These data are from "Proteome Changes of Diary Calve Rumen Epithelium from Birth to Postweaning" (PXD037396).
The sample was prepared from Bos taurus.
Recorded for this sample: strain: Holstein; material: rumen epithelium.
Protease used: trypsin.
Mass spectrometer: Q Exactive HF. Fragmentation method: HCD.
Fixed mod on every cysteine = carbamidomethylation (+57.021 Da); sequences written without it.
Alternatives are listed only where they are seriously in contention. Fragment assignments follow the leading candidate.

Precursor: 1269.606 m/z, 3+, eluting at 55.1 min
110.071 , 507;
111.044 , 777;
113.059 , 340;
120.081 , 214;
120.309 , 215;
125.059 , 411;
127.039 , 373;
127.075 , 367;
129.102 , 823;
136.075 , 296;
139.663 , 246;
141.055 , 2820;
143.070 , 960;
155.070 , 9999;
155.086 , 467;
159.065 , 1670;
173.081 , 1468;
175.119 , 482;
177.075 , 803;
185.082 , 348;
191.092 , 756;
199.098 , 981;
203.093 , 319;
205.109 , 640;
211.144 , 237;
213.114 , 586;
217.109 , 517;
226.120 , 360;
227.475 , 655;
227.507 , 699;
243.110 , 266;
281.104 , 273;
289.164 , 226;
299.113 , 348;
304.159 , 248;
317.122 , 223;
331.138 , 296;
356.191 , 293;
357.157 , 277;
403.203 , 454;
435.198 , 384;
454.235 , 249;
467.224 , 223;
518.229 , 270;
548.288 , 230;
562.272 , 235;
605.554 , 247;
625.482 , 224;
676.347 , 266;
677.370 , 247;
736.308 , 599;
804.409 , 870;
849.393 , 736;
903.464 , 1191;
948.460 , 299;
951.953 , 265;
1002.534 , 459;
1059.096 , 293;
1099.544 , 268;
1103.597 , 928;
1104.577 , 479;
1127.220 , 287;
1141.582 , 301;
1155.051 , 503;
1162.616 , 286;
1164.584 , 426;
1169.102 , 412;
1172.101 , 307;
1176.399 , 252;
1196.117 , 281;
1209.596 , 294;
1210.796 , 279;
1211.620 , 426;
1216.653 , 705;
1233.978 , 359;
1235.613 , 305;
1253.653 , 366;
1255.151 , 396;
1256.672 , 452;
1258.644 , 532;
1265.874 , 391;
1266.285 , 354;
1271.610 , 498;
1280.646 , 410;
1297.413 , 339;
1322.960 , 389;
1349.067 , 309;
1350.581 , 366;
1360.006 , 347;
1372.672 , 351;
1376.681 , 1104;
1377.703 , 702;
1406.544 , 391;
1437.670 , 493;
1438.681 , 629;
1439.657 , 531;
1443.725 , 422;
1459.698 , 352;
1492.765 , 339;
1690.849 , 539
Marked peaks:
y1	175.119
y2	304.159
y3	435.198
y4	548.288
y5	676.347
y6	804.409
y7	903.464
y8	1002.534
y9	1103.597
y10	1216.653
y11	1376.681
y14	1690.849
b9	948.460
b4-H2O	403.203
immonium F	120.081
immonium Y	136.075
Putative peptide: YTVGLGQTQM[+15.9949]GFCSVQEDVNSLCLTVVQQLMER
Chance of being right: 90%
Calculated mass: 3805.7784 Da
Explained intensity: 15%
Bond coverage: 13 of 32
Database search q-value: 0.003